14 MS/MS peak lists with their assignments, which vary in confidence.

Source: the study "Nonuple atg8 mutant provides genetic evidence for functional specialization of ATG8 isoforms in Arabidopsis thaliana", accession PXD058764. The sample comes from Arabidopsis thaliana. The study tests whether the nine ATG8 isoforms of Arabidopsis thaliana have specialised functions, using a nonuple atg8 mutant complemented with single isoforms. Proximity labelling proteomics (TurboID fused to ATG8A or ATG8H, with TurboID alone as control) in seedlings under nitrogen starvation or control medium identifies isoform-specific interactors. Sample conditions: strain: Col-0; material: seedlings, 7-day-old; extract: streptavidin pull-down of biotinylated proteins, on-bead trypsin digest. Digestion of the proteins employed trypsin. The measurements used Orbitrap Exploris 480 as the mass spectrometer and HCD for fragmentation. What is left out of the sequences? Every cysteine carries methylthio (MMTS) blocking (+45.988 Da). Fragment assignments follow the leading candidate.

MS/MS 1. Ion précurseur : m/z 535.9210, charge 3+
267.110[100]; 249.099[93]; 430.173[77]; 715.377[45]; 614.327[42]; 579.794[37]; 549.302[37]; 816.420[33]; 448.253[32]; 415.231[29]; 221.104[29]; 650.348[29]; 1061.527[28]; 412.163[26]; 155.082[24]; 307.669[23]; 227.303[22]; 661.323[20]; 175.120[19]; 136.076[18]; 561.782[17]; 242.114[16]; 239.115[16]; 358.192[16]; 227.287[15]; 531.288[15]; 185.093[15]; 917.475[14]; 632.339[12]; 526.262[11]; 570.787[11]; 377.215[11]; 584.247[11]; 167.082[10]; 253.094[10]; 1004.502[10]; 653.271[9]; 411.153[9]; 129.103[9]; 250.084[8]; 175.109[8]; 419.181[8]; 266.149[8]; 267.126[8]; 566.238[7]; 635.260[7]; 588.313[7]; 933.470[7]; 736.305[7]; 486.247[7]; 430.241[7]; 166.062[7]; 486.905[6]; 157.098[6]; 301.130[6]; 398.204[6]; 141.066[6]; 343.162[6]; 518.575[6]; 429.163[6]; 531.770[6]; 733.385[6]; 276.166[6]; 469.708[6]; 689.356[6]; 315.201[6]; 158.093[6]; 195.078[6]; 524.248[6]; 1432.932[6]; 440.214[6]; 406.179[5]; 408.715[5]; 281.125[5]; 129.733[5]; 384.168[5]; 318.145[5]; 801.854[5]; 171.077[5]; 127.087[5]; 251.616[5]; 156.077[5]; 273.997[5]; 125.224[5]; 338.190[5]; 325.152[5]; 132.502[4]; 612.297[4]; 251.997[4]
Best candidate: unidentified
Neutral mass: 1604.741 Da

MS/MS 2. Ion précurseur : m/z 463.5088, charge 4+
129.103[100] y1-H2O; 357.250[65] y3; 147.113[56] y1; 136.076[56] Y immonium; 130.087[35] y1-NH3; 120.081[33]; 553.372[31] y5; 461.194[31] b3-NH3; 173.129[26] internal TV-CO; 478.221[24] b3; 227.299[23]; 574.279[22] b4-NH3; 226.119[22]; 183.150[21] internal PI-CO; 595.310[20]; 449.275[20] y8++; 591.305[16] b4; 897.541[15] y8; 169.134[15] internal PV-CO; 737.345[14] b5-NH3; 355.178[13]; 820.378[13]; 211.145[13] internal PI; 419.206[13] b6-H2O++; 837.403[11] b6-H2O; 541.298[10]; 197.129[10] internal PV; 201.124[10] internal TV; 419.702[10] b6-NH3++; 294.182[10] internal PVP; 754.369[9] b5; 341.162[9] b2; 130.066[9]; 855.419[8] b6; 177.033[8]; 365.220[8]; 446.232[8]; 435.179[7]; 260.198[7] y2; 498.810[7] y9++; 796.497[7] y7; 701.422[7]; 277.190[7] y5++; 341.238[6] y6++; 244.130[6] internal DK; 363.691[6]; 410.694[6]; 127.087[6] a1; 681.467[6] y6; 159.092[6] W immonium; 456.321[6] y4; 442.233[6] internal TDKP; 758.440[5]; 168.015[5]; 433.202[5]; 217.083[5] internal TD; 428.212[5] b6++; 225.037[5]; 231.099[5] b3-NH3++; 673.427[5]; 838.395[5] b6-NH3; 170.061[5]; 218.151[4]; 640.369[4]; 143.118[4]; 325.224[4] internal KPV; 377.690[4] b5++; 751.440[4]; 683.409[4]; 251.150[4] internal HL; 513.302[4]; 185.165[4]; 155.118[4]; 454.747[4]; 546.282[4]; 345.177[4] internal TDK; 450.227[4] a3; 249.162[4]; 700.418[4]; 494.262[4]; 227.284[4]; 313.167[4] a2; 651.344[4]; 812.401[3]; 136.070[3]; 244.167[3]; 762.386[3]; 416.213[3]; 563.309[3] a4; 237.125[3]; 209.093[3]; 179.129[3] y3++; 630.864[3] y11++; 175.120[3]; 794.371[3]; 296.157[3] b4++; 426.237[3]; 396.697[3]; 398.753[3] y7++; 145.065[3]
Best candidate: (+26)-QWHLYTVTDKPVPIK, fairly high
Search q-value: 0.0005 | Neutral mass: 1850.006 Da

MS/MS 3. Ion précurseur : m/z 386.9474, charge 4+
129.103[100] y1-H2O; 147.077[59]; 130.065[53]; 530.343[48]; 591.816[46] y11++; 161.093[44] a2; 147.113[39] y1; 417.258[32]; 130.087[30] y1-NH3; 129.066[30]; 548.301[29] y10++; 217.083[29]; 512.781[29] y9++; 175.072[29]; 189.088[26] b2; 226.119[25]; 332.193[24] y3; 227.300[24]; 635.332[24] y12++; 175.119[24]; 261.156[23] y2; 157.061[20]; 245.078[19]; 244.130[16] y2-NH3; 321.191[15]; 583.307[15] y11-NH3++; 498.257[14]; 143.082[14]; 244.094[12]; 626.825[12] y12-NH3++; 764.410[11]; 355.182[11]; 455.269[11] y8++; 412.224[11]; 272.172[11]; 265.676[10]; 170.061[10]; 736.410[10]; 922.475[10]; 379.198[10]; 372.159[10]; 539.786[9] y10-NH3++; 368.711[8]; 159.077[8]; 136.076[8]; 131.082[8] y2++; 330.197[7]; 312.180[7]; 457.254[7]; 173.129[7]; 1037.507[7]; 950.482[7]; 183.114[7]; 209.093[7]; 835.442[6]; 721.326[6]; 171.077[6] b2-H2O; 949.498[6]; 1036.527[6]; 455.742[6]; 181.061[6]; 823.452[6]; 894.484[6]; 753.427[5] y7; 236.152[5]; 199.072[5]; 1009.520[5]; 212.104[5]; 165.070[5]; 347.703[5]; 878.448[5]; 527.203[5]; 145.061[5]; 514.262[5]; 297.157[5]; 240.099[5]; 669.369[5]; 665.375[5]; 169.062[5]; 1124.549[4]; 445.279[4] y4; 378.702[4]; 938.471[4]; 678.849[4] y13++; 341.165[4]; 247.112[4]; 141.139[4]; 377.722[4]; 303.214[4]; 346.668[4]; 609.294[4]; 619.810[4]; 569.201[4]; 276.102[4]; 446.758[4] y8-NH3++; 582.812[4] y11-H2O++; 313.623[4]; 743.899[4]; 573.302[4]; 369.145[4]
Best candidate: TSSSSADRPQT(-h2o)LANK, fairly high
Formula: C62H105N21O25 | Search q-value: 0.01 | Neutral mass: 1543.760 Da

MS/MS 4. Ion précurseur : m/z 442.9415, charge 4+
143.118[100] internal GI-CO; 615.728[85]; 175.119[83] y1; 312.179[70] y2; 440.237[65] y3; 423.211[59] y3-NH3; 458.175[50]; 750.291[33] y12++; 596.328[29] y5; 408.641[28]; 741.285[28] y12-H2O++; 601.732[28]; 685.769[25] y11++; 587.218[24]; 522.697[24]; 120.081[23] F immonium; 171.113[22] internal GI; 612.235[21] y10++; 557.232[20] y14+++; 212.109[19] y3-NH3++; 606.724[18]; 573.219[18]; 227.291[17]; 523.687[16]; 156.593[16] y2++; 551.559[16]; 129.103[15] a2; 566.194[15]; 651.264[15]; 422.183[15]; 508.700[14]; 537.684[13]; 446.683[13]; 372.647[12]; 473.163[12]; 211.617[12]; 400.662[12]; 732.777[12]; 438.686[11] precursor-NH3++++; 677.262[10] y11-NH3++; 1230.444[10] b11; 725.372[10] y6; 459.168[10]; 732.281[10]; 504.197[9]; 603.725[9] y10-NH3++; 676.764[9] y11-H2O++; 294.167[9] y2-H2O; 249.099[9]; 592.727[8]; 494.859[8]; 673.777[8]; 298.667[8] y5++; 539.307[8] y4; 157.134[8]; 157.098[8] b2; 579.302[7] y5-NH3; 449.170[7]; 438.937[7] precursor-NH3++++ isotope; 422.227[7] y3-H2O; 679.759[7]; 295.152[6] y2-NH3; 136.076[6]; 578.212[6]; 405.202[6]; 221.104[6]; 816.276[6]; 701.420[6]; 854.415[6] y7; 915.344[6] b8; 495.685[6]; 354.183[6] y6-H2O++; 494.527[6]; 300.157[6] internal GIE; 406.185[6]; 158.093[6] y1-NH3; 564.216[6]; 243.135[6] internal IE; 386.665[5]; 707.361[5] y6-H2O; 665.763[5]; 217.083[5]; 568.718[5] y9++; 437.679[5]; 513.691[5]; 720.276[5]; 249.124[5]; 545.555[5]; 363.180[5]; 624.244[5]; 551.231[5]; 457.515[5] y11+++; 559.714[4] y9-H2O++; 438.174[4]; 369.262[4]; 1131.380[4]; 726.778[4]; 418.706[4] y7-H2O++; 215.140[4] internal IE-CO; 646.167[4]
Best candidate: VGIEFSEDEEGVQHR plus a calcium ion in place of two protons (+37.947 Da), site not determined, fairly high
Neutral mass: 1767.737 Da

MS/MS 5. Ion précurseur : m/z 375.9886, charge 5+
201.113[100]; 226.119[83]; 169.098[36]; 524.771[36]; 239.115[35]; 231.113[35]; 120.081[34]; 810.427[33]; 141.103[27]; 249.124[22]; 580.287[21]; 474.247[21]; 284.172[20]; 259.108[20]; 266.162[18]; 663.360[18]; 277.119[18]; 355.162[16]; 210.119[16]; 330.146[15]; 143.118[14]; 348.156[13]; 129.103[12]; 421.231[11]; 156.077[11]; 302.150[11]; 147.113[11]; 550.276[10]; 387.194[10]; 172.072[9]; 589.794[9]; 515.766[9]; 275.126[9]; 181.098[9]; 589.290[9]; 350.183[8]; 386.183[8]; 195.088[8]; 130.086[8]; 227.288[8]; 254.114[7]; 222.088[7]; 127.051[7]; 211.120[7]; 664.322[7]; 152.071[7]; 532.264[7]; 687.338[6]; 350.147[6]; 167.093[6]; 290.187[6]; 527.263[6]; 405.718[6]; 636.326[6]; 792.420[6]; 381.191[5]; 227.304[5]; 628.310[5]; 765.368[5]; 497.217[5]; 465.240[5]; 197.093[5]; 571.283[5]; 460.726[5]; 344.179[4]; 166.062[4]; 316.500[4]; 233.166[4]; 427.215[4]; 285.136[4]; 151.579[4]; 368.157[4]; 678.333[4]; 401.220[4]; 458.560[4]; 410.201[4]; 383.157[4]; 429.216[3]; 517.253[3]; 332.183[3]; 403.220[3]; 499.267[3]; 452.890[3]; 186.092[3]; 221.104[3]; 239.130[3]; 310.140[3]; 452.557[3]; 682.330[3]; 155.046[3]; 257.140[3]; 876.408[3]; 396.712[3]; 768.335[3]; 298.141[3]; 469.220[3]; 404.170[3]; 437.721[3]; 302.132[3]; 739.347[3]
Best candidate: none found
Neutral mass: 1874.907 Da

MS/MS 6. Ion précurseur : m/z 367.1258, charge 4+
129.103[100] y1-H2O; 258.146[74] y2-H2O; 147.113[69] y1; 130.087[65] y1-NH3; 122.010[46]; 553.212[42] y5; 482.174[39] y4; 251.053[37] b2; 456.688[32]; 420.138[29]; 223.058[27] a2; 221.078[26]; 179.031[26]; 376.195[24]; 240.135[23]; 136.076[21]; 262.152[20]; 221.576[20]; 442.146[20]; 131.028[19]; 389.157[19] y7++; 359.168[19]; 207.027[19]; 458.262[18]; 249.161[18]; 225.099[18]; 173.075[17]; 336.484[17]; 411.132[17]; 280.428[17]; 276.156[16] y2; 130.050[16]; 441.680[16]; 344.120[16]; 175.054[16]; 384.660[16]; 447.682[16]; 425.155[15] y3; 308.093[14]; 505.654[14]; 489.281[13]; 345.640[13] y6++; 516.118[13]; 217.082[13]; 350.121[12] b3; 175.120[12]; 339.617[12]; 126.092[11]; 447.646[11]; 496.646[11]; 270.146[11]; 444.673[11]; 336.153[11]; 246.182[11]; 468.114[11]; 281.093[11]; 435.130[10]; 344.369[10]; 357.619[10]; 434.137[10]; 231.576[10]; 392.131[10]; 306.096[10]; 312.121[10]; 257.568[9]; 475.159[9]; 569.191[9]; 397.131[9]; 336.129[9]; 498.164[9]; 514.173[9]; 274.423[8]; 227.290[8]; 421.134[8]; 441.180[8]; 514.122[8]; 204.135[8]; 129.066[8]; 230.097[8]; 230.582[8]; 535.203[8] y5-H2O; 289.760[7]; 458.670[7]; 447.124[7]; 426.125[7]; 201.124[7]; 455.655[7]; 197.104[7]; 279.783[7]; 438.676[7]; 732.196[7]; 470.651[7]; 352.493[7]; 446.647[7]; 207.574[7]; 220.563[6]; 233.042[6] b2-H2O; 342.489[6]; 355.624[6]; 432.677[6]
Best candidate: TCVADESHAGCEK, carrying an aluminium ion in place of three protons (+23.958 Da) at an undetermined site, fairly high
Neutral mass: 1464.474 Da

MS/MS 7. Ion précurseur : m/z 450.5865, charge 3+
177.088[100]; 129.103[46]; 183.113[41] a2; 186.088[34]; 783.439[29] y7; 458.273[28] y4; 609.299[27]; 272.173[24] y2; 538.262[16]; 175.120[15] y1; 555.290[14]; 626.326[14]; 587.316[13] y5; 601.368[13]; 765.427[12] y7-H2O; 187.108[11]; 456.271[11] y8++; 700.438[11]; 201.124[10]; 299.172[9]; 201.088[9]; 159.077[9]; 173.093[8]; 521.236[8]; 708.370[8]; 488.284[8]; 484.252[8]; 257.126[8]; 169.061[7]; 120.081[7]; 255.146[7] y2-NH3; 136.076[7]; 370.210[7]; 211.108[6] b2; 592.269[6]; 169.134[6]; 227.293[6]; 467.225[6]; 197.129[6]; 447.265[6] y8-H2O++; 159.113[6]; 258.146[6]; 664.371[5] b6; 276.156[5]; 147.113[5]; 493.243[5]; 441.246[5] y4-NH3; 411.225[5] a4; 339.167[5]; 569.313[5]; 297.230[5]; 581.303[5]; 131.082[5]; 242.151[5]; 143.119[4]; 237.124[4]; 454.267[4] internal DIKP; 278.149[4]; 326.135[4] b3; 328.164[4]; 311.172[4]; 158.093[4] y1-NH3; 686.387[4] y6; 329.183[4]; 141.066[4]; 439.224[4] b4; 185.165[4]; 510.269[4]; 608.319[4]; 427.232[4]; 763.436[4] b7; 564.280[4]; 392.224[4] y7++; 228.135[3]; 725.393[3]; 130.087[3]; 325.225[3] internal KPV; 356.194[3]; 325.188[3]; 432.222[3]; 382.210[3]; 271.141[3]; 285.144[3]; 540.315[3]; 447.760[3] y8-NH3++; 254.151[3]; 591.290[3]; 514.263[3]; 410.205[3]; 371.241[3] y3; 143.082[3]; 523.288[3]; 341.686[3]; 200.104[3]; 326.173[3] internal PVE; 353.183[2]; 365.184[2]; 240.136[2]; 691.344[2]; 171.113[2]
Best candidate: (pyro)-EVDIKPVESVPR, medium
Neutral mass: 1348.738 Da

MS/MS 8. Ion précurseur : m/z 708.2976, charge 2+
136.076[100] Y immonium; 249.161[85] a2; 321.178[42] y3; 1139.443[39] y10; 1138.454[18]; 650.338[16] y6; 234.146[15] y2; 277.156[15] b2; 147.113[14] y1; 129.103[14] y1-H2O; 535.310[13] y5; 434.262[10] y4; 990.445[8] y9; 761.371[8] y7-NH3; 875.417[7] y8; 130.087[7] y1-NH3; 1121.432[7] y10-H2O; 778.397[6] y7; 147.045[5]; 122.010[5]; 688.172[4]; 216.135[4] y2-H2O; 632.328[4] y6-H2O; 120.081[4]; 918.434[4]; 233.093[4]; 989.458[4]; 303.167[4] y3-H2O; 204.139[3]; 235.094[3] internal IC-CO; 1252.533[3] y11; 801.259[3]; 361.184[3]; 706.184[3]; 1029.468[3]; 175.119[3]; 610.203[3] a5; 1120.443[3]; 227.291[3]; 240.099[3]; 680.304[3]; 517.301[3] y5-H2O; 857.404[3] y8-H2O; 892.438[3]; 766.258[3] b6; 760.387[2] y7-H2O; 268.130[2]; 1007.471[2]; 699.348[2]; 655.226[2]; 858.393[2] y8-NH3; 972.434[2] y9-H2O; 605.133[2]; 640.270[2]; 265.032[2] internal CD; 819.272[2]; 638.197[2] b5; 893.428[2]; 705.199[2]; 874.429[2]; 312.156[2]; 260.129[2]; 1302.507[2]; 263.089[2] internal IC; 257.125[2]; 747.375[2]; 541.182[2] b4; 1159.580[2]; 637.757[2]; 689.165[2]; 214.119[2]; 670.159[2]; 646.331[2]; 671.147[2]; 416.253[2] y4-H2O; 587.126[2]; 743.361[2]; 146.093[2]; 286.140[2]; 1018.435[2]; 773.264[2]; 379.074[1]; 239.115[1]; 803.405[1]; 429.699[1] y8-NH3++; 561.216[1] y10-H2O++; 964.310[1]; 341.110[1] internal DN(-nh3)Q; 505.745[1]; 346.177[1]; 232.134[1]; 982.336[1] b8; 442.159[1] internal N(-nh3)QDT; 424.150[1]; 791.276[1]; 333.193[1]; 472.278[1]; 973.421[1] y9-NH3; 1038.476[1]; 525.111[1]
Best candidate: YICDN(-nh3)QDTISSK, medium or YICDNQ(-nh3)DTISSK, very low
Neutral mass: 1414.581 Da

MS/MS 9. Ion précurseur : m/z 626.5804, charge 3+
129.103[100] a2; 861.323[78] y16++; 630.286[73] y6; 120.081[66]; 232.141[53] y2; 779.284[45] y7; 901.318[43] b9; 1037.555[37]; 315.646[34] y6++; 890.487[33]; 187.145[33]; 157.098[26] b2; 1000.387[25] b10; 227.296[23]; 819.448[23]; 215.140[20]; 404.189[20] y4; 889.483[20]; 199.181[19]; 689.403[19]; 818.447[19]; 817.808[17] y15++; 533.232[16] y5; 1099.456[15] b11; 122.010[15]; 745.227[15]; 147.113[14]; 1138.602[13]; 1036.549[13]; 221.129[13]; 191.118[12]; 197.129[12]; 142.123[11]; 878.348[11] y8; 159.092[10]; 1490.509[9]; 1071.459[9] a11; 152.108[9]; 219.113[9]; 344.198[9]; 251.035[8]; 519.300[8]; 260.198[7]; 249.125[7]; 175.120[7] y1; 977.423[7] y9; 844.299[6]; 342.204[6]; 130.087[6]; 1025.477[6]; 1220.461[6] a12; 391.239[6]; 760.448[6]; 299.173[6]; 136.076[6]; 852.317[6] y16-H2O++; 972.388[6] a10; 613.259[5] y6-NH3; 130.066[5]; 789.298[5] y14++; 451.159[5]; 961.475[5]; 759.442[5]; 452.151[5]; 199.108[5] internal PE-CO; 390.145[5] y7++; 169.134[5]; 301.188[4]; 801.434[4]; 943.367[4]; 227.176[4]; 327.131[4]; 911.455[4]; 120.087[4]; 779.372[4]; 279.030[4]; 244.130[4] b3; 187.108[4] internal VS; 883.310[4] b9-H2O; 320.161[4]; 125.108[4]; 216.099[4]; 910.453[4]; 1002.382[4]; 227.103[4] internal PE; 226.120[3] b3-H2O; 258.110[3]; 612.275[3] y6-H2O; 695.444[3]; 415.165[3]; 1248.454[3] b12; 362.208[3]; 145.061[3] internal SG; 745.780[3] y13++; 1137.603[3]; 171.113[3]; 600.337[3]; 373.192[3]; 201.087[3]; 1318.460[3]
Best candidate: GVSGSCNIDVVCPEGDGR with a sodium ion in place of a proton (+21.982 Da) (unlocalised), fairly high
Neutral mass: 1876.719 Da

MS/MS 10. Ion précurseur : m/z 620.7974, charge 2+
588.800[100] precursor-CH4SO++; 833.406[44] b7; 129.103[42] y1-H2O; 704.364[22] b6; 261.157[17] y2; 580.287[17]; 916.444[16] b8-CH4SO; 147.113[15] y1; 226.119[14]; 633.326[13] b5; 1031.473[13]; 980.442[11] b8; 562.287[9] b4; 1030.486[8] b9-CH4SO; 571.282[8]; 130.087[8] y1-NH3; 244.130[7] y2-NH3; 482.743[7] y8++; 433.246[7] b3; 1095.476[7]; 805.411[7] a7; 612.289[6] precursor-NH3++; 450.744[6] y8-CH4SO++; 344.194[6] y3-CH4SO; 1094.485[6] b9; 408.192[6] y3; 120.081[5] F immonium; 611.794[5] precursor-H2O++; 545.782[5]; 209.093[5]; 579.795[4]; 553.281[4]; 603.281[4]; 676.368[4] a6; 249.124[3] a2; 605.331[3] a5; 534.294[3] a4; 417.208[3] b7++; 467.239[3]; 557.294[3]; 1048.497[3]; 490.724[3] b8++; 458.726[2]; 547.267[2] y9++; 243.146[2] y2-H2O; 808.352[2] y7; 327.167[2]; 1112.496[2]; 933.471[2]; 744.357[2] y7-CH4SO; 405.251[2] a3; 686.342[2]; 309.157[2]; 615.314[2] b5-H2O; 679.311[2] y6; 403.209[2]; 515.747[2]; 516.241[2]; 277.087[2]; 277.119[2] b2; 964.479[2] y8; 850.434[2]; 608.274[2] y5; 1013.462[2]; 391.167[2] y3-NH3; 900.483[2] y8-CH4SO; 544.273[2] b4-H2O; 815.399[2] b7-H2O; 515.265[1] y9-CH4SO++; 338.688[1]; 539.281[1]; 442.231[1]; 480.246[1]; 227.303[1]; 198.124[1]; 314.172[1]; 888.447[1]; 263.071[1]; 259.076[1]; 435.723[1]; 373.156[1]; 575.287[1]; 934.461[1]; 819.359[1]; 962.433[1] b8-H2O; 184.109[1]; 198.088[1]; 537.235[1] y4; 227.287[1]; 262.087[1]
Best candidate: FEK(me2)EAAEM(ox)NK, fairly high
Formula: C53H85N13O19S | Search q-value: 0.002 | Neutral mass: 1239.580 Da

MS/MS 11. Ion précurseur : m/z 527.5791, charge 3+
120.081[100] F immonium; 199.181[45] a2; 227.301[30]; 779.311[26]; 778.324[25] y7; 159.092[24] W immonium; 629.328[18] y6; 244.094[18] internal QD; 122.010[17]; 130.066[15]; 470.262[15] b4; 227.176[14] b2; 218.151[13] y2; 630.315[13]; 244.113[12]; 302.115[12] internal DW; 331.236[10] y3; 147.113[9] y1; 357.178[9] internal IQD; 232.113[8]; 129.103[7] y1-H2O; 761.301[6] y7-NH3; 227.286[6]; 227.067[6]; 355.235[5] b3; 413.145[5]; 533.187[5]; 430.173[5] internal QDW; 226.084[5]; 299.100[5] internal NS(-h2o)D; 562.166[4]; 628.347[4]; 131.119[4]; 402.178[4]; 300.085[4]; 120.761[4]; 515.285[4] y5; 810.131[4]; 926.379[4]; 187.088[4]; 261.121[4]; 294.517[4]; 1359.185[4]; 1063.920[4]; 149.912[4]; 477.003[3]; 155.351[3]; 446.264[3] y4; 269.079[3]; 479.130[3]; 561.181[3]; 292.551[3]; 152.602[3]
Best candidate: LIQDWFCNS(-h2o)DIAK, fairly high
Formula: C71H105N17O20S2 | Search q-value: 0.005 | Neutral mass: 1579.715 Da

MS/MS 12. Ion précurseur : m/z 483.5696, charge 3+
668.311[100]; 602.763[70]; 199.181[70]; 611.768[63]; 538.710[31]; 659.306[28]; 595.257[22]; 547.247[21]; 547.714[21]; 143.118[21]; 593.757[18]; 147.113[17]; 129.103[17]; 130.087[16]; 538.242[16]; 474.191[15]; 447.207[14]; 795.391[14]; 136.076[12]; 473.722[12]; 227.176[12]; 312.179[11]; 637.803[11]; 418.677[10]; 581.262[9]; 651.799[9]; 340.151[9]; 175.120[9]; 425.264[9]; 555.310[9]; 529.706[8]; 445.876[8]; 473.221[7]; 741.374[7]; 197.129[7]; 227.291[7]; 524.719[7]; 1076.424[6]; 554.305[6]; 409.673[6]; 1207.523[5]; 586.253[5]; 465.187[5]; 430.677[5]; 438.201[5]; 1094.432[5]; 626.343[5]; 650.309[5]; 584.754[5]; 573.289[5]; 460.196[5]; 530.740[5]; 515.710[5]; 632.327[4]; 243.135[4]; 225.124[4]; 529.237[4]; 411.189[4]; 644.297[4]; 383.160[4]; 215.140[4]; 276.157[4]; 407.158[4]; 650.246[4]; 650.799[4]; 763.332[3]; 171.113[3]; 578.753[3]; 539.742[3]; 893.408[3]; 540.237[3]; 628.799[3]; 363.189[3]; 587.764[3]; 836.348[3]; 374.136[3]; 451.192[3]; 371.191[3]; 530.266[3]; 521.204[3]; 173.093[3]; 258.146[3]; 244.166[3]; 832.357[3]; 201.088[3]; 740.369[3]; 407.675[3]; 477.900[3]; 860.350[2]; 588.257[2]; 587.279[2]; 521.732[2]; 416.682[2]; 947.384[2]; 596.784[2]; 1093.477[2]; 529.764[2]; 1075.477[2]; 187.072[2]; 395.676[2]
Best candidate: no peptide assigned
Neutral mass: 1447.687 Da

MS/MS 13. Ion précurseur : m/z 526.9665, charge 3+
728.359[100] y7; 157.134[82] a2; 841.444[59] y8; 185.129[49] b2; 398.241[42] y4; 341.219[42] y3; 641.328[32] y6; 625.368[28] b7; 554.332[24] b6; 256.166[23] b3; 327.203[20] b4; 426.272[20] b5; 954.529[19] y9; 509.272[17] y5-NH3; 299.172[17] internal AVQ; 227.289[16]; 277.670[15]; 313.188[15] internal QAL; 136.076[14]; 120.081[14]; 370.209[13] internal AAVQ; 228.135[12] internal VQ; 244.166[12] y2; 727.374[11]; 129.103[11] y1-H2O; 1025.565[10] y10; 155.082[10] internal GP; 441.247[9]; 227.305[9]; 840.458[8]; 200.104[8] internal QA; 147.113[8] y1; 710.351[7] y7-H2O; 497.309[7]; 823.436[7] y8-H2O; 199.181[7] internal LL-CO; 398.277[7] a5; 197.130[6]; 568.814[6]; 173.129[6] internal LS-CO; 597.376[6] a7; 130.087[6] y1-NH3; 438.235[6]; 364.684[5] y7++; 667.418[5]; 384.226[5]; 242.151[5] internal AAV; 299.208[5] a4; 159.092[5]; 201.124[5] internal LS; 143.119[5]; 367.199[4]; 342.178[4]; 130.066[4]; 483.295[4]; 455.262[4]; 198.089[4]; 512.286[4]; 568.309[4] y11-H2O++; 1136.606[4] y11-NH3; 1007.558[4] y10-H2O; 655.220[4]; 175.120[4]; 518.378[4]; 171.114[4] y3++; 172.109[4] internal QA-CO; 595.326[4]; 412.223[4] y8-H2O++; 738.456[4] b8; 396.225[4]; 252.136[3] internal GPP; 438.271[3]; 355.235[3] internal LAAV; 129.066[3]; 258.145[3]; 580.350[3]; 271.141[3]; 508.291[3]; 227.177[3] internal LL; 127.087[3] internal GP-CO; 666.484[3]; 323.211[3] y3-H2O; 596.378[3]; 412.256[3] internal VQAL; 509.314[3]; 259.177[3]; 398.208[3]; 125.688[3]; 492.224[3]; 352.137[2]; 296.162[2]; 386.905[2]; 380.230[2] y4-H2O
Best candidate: ALAAVQALLSN(deam)QGPPK, fairly high
Formula: C70H119N19O22 | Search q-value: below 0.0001 | Neutral mass: 1577.878 Da

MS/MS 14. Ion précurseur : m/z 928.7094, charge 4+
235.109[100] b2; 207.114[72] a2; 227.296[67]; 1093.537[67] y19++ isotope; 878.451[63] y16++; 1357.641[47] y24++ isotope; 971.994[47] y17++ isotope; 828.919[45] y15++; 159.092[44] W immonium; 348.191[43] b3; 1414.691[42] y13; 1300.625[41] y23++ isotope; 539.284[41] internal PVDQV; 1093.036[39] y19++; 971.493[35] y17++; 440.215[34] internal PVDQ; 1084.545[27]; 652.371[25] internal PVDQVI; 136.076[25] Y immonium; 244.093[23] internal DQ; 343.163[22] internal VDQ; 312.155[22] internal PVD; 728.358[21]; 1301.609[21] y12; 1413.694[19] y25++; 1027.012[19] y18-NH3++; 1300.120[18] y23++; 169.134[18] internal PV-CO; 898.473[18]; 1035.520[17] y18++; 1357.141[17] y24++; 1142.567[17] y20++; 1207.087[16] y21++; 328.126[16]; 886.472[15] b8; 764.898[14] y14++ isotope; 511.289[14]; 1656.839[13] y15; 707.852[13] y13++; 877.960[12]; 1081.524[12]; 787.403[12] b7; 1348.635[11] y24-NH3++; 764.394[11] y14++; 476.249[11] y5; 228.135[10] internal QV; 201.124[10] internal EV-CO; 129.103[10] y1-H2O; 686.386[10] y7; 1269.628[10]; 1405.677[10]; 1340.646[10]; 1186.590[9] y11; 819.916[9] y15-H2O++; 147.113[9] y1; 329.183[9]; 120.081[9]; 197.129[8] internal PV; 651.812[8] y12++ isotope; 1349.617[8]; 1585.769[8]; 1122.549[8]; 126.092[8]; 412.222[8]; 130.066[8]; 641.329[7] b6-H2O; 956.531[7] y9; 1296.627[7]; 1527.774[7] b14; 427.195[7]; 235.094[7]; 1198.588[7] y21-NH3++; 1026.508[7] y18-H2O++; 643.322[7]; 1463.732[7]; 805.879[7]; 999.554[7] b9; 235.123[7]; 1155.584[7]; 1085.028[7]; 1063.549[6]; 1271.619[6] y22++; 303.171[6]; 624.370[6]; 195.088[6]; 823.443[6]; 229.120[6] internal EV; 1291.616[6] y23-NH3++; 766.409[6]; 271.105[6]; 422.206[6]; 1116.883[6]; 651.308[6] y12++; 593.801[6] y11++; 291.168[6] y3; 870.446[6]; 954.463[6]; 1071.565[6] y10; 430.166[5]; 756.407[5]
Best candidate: AYIPVDQVINGEEVDQWVEILDN(deam)DRNPIQGGSK, fairly high
Formula: C162H251N43O57 | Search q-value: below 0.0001 | Neutral mass: 3710.808 Da